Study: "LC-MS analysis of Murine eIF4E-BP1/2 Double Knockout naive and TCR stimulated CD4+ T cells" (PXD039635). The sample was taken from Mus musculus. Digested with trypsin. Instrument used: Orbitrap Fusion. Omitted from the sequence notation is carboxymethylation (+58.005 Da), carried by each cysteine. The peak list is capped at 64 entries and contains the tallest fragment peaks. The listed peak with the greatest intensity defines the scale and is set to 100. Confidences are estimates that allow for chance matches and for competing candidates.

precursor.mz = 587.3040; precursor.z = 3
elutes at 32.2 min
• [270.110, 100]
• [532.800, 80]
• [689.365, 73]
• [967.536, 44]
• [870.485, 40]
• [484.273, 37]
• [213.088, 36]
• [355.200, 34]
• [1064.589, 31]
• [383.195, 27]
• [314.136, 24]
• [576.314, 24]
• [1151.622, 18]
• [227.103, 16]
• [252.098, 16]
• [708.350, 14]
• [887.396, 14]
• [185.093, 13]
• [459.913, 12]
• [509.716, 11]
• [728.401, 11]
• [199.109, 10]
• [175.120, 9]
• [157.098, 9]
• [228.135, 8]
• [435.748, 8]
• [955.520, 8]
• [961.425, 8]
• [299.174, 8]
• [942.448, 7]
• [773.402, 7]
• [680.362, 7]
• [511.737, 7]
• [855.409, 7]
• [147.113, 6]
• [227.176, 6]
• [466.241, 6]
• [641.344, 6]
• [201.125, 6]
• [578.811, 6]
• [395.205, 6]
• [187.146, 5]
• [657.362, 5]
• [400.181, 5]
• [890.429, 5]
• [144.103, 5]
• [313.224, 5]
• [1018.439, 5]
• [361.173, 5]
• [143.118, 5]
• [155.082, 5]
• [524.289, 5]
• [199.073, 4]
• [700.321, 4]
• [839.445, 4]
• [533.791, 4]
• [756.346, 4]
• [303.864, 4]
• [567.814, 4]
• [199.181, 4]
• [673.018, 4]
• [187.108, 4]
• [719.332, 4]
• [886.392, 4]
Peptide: DPGLPESPPPGQRPSTK (prob. 99%)
Calculated monoisotopic mass: 1758.8901 Da | Mass error: +0.1 ppm | Explained intensity: 71% | Cleavages seen: 8 of 16 | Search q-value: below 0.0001 | Measured neutral mass: 1758.890 Da
Fragment ions:
y1: 147.113
int(PG): 155.082
a2: 185.093
int(PE-CO): 199.109
b2: 213.088
int(PE): 227.103
b3-H2O: 252.098
b3: 270.110
int(PES): 314.136
a4: 355.200
b4: 383.195
y8 2+: 435.748
y9 2+: 484.273
y10-NH3 2+: 524.289
y10 2+: 532.800
y11 2+: 576.314
y13-H2O 2+: 680.362
y13 2+: 689.365
y8: 870.485
b9: 890.429
y9: 967.536
y10: 1064.589
y11: 1151.622